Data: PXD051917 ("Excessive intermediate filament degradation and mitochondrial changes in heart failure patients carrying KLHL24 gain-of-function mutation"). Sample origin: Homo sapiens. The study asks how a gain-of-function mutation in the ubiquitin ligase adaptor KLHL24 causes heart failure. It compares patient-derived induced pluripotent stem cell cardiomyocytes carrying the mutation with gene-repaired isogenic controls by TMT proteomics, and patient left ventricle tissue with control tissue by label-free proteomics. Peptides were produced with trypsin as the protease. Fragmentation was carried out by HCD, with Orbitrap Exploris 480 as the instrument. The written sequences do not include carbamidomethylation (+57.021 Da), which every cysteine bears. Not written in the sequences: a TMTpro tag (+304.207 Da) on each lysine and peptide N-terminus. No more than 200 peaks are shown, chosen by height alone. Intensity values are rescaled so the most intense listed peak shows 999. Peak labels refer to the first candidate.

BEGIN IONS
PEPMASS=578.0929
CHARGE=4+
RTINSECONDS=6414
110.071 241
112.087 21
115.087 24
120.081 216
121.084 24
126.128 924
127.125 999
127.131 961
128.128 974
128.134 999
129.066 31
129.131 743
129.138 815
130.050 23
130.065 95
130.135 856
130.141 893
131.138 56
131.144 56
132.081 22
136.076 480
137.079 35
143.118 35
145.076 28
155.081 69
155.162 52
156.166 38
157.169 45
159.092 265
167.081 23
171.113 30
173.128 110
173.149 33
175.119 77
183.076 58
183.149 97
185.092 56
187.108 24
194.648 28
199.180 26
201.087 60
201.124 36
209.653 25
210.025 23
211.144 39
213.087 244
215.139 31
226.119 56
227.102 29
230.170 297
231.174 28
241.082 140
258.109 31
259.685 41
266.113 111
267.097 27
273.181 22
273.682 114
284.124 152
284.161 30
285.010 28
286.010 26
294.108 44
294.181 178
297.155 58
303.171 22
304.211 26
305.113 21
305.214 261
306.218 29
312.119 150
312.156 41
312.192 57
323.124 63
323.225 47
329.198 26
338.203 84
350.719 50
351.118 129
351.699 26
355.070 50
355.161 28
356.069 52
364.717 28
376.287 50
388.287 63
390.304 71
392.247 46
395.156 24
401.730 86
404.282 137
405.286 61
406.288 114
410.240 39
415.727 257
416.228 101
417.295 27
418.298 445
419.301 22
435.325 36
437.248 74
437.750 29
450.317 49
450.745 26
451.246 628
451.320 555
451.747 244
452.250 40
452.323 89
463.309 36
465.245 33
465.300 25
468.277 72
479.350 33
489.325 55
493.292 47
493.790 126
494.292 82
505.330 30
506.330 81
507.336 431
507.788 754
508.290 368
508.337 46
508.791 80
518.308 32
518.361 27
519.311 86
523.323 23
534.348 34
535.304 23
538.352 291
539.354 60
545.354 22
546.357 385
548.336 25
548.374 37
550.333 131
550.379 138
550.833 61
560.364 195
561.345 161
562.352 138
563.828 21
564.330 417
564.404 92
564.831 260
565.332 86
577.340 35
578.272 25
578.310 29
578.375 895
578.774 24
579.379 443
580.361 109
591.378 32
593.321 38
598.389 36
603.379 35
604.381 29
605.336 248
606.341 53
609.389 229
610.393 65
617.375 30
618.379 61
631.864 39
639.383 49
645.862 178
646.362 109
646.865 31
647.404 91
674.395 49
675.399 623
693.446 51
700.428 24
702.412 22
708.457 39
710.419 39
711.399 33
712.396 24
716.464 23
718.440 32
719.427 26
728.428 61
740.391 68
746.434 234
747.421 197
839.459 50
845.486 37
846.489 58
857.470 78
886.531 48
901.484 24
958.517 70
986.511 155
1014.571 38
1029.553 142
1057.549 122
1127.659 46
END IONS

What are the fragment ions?
110.07 -> Imm-H, 126.13 -> reporter, 127.13 -> reporter, 127.13 -> reporter, 128.13 -> reporter, 128.13 -> reporter, 129.13 -> reporter, 129.14 -> reporter, 130.14 -> reporter, 130.14 -> reporter, 131.14 -> reporter, 131.14 -> reporter, 136.08 -> Imm-Y, 137.08 -> Imm-Y isotope, 294.18 -> internal-PLT-H2O, 297.16 -> internal-PQA, 303.17 -> b2++, 305.21 -> whole tag, 306.22 -> whole tag isotope, 312.19 -> internal-PLT, 351.70 -> b3++, 410.24 -> internal-PQAL, 415.73 -> b4++, 416.23 -> b4++ isotope, 451.25 -> b5++, 451.32 -> y1+, 451.75 -> b5++ isotope, 452.25 -> b5++ 2nd isotope, 452.32 -> y1+ isotope, 468.28 -> b1+, 507.79 -> b6++, 508.29 -> b6++ isotope, 508.79 -> b6++ 2nd isotope, 523.32 -> internal-PQALI, 538.35 -> y2+, 539.35 -> y2+ isotope, 564.33 -> b7++, 564.83 -> b7++ isotope, 565.33 -> b7++ 2nd isotope, 591.38 -> y3-H2O+, 605.34 -> b2+, 606.34 -> b2+ isotope, 609.39 -> y3+, 610.39 -> y3+ isotope, 645.86 -> b8++, 646.36 -> b8++ isotope, 646.87 -> b8++ 2nd isotope, 674.40 -> a3+, 708.46 -> y4+, 901.48 -> b5+, 1014.57 -> b6+, 1127.66 -> b7+

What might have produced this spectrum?
YHPQALIYPLTVASK (confidence 0.99)

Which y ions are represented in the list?
y1, y2, y3 and y4.

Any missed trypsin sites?
Missed cleavages: none.

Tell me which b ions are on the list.
b1, b2, b3, b4, b5, b6, b7 and b8.

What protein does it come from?
Serine/threonine-protein kinase mTOR (MTOR, P42345), residues 1967 to 1981.